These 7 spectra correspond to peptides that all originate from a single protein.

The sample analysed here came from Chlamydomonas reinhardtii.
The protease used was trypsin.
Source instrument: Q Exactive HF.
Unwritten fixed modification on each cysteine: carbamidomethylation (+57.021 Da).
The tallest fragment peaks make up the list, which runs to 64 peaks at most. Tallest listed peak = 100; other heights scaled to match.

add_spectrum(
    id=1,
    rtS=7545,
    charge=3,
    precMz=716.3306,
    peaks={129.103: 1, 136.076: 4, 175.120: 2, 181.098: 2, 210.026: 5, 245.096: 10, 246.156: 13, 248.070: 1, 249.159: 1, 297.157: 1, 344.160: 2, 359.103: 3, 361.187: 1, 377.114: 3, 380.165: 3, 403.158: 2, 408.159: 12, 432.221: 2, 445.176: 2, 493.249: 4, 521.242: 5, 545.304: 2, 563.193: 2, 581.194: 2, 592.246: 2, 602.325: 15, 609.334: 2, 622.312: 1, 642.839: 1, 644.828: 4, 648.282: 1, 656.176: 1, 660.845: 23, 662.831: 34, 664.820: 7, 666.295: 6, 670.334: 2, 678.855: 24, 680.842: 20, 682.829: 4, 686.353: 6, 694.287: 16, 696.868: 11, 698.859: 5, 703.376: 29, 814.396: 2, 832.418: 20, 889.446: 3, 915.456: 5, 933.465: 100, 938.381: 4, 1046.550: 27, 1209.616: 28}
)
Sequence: CSEFGIPM(+15.99)YITETGIADAR
Estimated confidence: near certain, 99%
Fragment ions: immonium Y = 136.076 | y1 = 175.120 | y3(2+) = 181.098 | PM(+15.99) internal = 245.096 | y2 = 246.156 | b2 = 248.070 | y3-NH3 = 344.160 | b3-H2O = 359.103 | y3 = 361.187 | b3 = 377.114 | PM(+15.99)Y internal = 408.159 | y4 = 432.221 | IPM(+15.99)Y internal = 521.242 | y5 = 545.304 | b5-H2O = 563.193 | y6 = 602.325 | a6 = 666.295 | y7-NH3 = 686.353 | b6 = 694.287 | y7 = 703.376 | y8 = 832.418 | y9-H2O = 915.456 | y9 = 933.465 | b8 = 938.381 | y10 = 1046.550 | y11 = 1209.616

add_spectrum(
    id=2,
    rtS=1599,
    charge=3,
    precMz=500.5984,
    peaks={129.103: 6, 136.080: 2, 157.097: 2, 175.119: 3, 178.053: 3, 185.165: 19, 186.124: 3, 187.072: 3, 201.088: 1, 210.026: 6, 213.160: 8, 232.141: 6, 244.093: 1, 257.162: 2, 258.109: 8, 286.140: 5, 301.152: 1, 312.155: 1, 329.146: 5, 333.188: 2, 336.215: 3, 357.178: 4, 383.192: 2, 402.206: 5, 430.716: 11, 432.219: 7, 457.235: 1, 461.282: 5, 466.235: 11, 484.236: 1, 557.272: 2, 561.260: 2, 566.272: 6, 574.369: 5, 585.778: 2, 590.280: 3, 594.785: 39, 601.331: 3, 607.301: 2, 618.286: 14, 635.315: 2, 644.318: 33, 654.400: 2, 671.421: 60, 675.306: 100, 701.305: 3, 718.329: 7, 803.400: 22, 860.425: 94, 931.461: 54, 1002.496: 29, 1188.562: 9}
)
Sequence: LVVGEAAGKGGEAEGR
Estimated confidence: near certain, 99%
Fragment ions: VG-CO internal = 129.103 | VG internal = 157.097 | y1 = 175.119 | a2 = 185.165 | GK internal = 186.124 | GE internal = 187.072 | EA internal = 201.088 | b2 = 213.160 | y2 = 232.141 | GGE internal = 244.093 | AGK internal = 257.162 | GEA internal = 258.109 | VGE internal = 286.140 | GEAA internal = 329.146 | VGEA internal = 357.178 | y8(2+) = 402.206 | y9(2+) = 430.716 | y4 = 432.219 | y10-H2O(2+) = 457.235 | y10(2+) = 466.235 | y12-H2O(2+) = 557.272 | y5 = 561.260 | y12(2+) = 566.272 | y13-H2O(2+) = 585.778 | y13(2+) = 594.785 | y6 = 618.286 | y14-H2O(2+) = 635.315 | y14(2+) = 644.318 | y7 = 675.306 | y8 = 803.400 | y9 = 860.425 | y10 = 931.461 | y11 = 1002.496 | y13 = 1188.562

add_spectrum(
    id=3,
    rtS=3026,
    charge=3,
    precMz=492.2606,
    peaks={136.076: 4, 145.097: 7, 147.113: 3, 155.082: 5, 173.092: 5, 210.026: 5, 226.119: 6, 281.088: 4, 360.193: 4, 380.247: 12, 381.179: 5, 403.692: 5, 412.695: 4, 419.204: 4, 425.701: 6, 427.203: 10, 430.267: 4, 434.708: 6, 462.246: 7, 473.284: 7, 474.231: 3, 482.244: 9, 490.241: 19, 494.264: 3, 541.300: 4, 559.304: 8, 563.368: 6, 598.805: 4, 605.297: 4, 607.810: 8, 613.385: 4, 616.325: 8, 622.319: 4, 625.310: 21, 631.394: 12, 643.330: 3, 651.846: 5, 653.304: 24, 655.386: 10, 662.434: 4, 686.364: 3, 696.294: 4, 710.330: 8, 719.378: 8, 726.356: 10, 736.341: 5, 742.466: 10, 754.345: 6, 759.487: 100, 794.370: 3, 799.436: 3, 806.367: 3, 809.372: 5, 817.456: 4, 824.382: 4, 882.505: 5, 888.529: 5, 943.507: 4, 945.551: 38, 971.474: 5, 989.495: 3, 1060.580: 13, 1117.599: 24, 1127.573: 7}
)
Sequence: ATANGDGEPVRFLK
Estimated confidence: near certain, 99%
Fragment ions: a2 = 145.097 | y1 = 147.113 | b2-H2O = 155.082 | b2 = 173.092 | b3-H2O = 226.119 | y6(2+) = 380.247 | y8(2+) = 473.284 | y10(2+) = 559.304 | y4 = 563.368 | y11-NH3(2+) = 607.810 | PVRFL internal = 613.385 | y11(2+) = 616.325 | y12-NH3(2+) = 643.330 | y12(2+) = 651.846 | y5 = 662.434 | y6-NH3 = 742.466 | y6 = 759.487 | y7 = 888.529 | y8 = 945.551 | y9 = 1060.580 | y10 = 1117.599
Likely interfering peptide: RDFAYTPQISM(+15.99)K [z=3] - y3 = 381.179 | b3 = 419.204 | b4 = 490.241 | y4 = 494.264 | y5 = 622.319 | b5 = 653.304 | y6 = 719.378

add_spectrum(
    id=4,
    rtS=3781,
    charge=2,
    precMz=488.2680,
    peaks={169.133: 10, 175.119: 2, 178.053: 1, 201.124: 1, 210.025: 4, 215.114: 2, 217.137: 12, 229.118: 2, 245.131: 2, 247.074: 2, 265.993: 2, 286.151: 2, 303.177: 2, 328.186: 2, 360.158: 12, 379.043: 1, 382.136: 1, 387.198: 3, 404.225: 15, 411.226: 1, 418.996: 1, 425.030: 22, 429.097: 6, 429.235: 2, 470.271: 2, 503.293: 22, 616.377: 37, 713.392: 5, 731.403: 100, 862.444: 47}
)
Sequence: IMDLVTAGR
Estimated confidence: near certain, 99%
Fragment ions: y1 = 175.119 | VT internal = 201.124 | y2-NH3 = 215.114 | a2 = 217.137 | DL internal = 229.118 | b2 = 245.131 | MD internal = 247.074 | y3-NH3 = 286.151 | y3 = 303.177 | DLV internal = 328.186 | b3 = 360.158 | y4-NH3 = 387.198 | y4 = 404.225 | DLVT internal = 429.235 | y5 = 503.293 | y6 = 616.377 | y7-H2O = 713.392 | y7 = 731.403 | y8 = 862.444

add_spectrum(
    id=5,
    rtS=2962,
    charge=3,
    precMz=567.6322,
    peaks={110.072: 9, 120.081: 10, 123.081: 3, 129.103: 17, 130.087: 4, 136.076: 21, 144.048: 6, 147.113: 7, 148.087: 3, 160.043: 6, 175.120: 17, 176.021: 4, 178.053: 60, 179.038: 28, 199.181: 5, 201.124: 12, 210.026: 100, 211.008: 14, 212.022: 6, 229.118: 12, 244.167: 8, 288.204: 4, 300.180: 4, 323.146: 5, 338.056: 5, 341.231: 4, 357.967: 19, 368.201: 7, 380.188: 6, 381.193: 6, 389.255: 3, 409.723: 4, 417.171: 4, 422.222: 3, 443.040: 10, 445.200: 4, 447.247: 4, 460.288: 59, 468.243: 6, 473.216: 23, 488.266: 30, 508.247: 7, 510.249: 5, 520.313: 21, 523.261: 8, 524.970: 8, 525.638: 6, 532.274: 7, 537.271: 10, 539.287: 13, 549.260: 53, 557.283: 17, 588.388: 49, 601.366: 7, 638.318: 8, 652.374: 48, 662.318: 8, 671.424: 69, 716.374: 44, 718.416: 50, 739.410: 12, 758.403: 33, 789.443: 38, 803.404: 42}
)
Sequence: RALM(+15.99)IDSYM(+15.99)KATLR
Estimated confidence: near certain, 99%
Fragment ions: immonium Y = 136.076 | y1 = 175.120 | y2 = 288.204 | b3 = 341.231 | y3 = 389.255 | y4 = 460.288 | b4 = 488.266 | y5 = 588.388 | y6-CH4SO = 671.424 | b6 = 716.374 | b7-CH4SO = 739.410 | b7 = 803.404

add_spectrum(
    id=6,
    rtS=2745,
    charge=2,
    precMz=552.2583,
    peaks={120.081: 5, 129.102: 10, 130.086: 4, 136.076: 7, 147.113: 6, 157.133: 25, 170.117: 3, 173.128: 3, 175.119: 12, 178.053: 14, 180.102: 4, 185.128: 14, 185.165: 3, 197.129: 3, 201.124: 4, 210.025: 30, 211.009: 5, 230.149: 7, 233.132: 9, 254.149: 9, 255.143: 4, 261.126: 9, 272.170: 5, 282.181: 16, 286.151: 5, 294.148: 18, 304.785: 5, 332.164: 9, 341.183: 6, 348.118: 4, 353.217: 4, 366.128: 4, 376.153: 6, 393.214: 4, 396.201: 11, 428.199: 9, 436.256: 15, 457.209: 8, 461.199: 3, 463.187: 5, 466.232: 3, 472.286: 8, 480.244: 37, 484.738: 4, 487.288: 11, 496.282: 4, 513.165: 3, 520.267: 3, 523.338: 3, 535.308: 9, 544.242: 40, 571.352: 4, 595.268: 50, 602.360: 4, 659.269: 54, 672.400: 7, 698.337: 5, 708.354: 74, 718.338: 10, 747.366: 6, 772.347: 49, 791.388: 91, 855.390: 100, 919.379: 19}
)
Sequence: ALM(+15.99)IDSYM(+15.99)K
Estimated confidence: near certain, 99%
Fragment ions: y1-H2O = 129.102 | y1-NH3 = 130.086 | immonium Y = 136.076 | y1 = 147.113 | a2 = 157.133 | b2 = 185.128 | y2-CH4SO = 230.149 | y2 = 294.148 | b3 = 332.164 | DSY-H2O internal = 348.118 | DSY internal = 366.128 | M(+15.99)ID internal = 376.153 | y3-CH4SO = 393.214 | y3 = 457.209 | M(+15.99)IDS internal = 463.187 | y4-CH4SO = 480.244 | DSYM(+15.99) internal = 513.165 | y4 = 544.242 | y5-CH4SO = 595.268 | y5 = 659.269 | y6-CH4SO = 708.354 | y6 = 772.347 | y7-CH4SO = 855.390 | y7 = 919.379

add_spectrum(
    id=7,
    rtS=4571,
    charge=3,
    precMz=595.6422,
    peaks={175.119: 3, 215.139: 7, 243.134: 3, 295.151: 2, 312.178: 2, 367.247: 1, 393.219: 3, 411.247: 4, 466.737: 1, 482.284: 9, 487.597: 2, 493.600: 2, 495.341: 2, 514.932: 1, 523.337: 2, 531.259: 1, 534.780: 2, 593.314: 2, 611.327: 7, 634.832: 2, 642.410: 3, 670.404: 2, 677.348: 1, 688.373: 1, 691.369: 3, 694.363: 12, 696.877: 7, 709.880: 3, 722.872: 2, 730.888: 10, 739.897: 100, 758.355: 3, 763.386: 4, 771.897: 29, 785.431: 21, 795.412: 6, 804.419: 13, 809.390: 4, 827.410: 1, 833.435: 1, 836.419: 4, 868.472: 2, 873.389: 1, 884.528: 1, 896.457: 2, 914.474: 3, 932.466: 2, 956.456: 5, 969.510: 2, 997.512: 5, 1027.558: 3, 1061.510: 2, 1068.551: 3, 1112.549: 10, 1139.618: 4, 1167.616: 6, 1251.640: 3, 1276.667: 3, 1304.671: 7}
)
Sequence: IEPLRGVFDM(+15.99)EAVHR
Estimated confidence: near certain, 99%
Fragment ions: y1 = 175.119 | a2 = 215.139 | b2 = 243.134 | y2-NH3 = 295.151 | y2 = 312.178 | PLR internal = 367.247 | y3 = 411.247 | y4 = 482.284 | y13(3+) = 514.932 | PLRGV internal = 523.337 | y5-H2O = 593.314 | y5 = 611.327 | PLRGVF internal = 670.404 | y6-CH4SO = 694.363 | y13-CH4SO(2+) = 739.897 | y6 = 758.355 | y13-NH3(2+) = 763.386 | y13(2+) = 771.897 | y14-CH4SO(2+) = 804.419 | y7-CH4SO = 809.390 | y14-H2O(2+) = 827.410 | y14(2+) = 836.419 | y7 = 873.389 | y8-CH4SO = 956.456 | b9 = 1027.558 | y10-CH4SO = 1112.549

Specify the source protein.
Glycoside hydrolase (CHLRE_03g171050v5, A0A2K3DX29).

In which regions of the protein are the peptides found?
ATANGDGEPVRFLK (12-25), IEPLRGVFDMEAVHR (100-114), IMDLVTAGR (199-207), CSEFGIPMYITETGIADAR (348-366), RALMIDSYMKATLR (370-383), ALMIDSYMK (371-379), LVVGEAAGKGGEAEGR (484-499).

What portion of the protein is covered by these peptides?
87 of 508 residues (17%).